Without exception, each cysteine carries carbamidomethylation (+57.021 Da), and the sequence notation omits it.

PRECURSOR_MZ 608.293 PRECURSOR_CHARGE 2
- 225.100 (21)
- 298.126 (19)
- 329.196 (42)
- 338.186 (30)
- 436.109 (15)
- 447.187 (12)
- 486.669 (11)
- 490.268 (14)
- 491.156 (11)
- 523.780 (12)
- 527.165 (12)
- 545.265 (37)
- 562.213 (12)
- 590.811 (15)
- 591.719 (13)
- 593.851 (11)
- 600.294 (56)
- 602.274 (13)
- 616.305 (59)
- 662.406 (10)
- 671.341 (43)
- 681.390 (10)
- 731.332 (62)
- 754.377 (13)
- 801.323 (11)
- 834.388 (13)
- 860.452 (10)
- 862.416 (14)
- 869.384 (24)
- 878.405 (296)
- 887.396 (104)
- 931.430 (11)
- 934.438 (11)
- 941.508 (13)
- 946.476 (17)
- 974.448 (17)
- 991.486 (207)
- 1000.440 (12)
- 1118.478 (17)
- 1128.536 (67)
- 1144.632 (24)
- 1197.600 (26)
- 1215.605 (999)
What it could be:
1. SHIFDATDPGR (confidence 99%)
Mods: none; Elemental formula: C52H78N16O18; Monoisotopic mass: 1214.5680 Da; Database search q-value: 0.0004; Measured neutral mass: 1214.571 Da
Assignments: 878.41: y8 | 991.49: y9 | 887.40: b8 | 1128.54: y10 | 731.33: y7 | 616.31: y6 | 329.20: y3 | 545.27: y5 | 338.19: b3 | 869.38: b8-H2O | 225.10: b2 | 974.45: y9-NH3

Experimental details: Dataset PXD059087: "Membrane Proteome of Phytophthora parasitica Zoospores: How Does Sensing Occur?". The sample derives from Phytophthora nicotianae. The proteins underwent trypsin digestion. These spectra were measured on timsTOF Pro.